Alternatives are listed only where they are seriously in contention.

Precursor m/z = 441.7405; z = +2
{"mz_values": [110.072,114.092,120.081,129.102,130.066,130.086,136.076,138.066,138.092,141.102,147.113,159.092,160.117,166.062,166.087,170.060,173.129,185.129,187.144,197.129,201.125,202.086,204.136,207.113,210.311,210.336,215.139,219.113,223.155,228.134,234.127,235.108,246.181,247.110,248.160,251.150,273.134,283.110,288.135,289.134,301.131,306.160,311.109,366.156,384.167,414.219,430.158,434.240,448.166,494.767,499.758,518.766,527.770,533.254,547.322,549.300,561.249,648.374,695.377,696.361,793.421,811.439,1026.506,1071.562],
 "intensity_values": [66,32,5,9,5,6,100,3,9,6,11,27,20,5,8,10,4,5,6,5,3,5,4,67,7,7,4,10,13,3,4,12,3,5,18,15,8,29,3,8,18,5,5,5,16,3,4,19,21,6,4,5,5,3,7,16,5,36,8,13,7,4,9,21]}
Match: AYTLWTK
Conf.: very strong, 99%
Lower-ranked matches: none
Modifications: none
Calculated monoisotopic mass: 881.4647 Da
Precursor error: +2.0 ppm
Explained intensity: 40%
From protein: Transketolase (tkt, P45694)
Organism: Bacillus subtilis
Measured neutral mass: 881.466 Da
Termini: one end was not made by the enzyme
Stretches of unproven order: none
Peak labels: 129.102 = y1-H2O, 130.086 = y1-NH3, 136.076 = imm Y, 147.113 = y1, 159.092 = imm W, 207.113 = a2, 235.108 = b2, 248.160 = y2, 434.240 = y3, 547.322 = y4, 648.374 = y5, 793.421 = y6-H2O, 811.439 = y6

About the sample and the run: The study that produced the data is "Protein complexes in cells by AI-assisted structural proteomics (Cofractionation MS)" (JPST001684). Sample source (organism): Bacillus subtilis subsp. subtilis str. 168. The sample: strain: 168. The protease here was trypsin. Mass spectrometer used: Q Exactive.